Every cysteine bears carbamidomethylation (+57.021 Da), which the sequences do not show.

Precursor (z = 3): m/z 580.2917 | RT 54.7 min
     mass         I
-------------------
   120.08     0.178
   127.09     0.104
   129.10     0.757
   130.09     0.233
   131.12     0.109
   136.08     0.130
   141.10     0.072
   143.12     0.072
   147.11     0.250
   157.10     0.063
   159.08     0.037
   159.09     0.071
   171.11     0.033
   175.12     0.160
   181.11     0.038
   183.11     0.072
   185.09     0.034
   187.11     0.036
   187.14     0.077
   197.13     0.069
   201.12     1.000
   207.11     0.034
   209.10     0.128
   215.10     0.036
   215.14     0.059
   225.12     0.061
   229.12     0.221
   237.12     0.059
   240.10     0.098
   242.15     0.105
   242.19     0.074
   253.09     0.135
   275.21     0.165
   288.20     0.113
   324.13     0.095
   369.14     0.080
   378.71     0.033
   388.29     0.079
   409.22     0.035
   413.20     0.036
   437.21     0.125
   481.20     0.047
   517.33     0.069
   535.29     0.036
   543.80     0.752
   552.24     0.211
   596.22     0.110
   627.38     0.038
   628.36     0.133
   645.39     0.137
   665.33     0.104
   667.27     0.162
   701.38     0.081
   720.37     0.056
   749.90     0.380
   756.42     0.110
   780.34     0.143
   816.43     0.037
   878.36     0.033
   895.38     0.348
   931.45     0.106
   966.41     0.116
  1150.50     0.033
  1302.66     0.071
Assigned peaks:
  129.10 y1-18
  130.09 y1-17
  147.11 y1
  181.11 int AH-28
  201.12 a2
  209.10 int AH
  229.12 b2
  242.19 int LK
  253.09 int HD
  275.21 y2
  324.13 int AHD
  378.71 y6-17^2
  388.29 y3
  409.22 a4
  437.21 b4
  517.33 y4
  552.24 b5
  627.38 y5-18
  628.36 y5-17
  645.39 y5
  665.33 b6
  720.37 y12^2
  756.42 y6-17
  780.34 b7
  895.38 b8
  966.41 b9
  1302.66 y11
Sequence: DLAHDLDDAQQELKK
Match confidence: high, 99%
PTMs: none; Calculated mass: 1737.8533 Da; Backbone bonds with an ion: 13 of 14; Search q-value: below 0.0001; Protein: Endoplasmic reticulum transmembrane protein (DPMN_005092, A0A9D4MSU0); Residues: 176-190; Protein's organism: Dreissena polymorpha; Observed mass: 1737.853 Da

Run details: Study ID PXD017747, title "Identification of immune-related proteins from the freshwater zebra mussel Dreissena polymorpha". This sample is of Dreissena polymorpha origin. Digested with trypsin. Acquisition instrument: Q Exactive HF.